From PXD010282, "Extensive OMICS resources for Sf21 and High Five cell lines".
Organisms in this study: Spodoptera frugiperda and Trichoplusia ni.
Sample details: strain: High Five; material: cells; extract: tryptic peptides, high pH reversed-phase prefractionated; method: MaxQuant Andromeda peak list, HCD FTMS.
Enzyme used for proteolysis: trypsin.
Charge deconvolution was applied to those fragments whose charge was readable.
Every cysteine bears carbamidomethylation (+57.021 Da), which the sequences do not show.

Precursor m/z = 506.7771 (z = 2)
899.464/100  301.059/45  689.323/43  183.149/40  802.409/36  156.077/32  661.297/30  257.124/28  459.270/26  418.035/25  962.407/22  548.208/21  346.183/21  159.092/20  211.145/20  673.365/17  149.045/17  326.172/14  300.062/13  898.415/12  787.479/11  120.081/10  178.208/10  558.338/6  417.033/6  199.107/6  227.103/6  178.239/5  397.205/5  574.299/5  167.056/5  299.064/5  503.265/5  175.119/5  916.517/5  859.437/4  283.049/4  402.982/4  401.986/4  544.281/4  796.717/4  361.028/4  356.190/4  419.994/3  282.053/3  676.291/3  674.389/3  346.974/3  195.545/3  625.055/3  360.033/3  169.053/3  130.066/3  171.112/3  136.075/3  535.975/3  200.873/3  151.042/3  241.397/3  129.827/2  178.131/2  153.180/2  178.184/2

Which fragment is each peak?
156.077: y1; 257.124: y2; 356.190: y3; 503.265: y4; 574.299: y5; 689.323: y6; 802.409: y7; 899.464: y8; 211.145: b2; 183.149: a2; 326.172: internal-PLD; 544.281: internal-PLDAF; 120.081: imm. F

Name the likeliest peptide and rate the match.
LPLDAFVTH, 0.99

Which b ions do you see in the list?
b2.